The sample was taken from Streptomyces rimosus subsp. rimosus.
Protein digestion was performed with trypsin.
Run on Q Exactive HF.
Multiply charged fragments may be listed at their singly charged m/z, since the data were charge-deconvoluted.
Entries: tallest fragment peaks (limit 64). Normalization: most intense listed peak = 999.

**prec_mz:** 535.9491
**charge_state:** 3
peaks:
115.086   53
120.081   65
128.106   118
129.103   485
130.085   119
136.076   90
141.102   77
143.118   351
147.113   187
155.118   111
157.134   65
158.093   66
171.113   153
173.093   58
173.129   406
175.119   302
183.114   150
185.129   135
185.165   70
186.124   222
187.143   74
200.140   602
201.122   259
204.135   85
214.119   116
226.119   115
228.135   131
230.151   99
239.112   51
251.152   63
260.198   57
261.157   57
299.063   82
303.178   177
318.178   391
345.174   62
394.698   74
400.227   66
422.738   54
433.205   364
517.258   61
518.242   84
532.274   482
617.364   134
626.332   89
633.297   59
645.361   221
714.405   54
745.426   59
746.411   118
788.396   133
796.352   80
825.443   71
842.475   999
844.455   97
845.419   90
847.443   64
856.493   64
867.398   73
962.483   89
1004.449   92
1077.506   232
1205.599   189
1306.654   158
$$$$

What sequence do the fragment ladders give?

The neutral mass is 1604.825 Da for the 3+ precursor at m/z 535.9491.

y series (read from the C-terminus; start 19.018, water plus a proton):
y1 147.113: +128.095 = K
y2 204.135: +57.022 = G
y3 261.157: +57.022 = G
y4 318.178: +57.021 = G
y5 433.205: +115.027 = D
y6 532.274: +99.069 = V
y7 645.361: +113.087 = L/I
y8 746.411: +101.050 = T
y9 847.443: +101.032 = T
y10 962.483: +115.040 = D
y11 1077.506: +115.023 = D
y12 1205.599: +128.093 = K
y13 1306.654: +101.055 = T
What remains between the final y ion and the whole peptide (MH+)? 299.18 = a gap that fits L/I + W (order open)

Reading, N- to C-terminus: [gap 299.18]TKDDTTLVDGGGK (unresolved stretches are given as masses). Leu and Ile weigh the same, so both are written L.

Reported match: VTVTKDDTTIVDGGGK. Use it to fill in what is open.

- VTV: calculated 299.185, observed 299.18
Total: 1604.826 Da calculated, 1604.825 Da from the precursor.

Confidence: 99%
Annotated peaks: 129.103 is y1-H2O, 532.274 is y6, 173.129 is a2, 318.178 is y4, 433.205 is y5, 201.122 is b2, 1077.506 is y11, 186.124 is y2-H2O, 645.361 is y7, 1205.599 is y12, 147.113 is y1, 1306.654 is y13, 183.114 is b2-H2O, 130.085 is y1-NH3, 746.411 is y8, 962.483 is y10, 204.135 is y2, 847.443 is y9, 261.157 is y3